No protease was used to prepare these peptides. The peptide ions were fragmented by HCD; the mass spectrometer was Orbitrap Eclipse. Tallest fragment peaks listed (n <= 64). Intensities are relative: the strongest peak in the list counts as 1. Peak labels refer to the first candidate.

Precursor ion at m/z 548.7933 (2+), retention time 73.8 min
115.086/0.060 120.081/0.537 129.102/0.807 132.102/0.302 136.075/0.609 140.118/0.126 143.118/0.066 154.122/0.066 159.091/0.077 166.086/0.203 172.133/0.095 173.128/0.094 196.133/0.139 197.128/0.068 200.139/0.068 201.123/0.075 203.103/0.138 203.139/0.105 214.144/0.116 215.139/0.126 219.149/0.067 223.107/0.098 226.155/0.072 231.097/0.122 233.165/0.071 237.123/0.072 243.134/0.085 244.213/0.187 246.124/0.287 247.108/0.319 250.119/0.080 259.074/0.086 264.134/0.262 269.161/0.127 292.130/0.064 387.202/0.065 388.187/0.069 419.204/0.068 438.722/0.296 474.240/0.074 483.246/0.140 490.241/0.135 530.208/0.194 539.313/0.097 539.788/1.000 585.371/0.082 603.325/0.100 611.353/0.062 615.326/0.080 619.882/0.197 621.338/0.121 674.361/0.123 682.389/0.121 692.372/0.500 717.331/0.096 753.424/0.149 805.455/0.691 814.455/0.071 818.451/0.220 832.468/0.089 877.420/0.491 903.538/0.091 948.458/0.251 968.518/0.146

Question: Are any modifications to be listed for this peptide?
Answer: The answer is no.

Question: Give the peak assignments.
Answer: 132.102 (y1 +L) | 203.139 (y2 +A) | 621.338 (y5 +RFD) | 692.372 (y6 +A) | 805.455 (y7 +L) | 968.518 (y8 +Y) | 292.130 (b2 +QY) | 483.246 (b8(2+)) | 603.325 (y5-H2O) | 674.361 (y6-H2O) | 387.202 (b3-H2O) | 388.187 (b3-NH3) | 615.326 (b5-NH3) | 877.420 (b7-NH3) | 438.722 (b7-H2O(2+)) | 948.458 (b8-NH3) | 474.240 (b8-H2O(2+)) | 264.134 (a2) | 539.788 (prec-H2O(2+)) | 419.204 (int. RFD) | 490.241 (int. ARFD) | 120.081 (F immonium) | 136.075 (Y immonium)

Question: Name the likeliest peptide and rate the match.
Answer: {"QYLARFDAL": "99%"}

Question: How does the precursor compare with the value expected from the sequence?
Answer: The m/z should be 548.7929 in theory, so the error is +0.7 ppm.

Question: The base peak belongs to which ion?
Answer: m/z 539.788, ion prec-H2O(2+), the whole peptide after loss of water.

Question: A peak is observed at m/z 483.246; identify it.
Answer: Ion b8(2+) is the peak at m/z 483.246: the first 8 residues (QYLARFDA), charge 2+.

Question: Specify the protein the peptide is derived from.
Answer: Nck-associated protein 1-like (NCKAP1L, P55160), residues 431 to 439.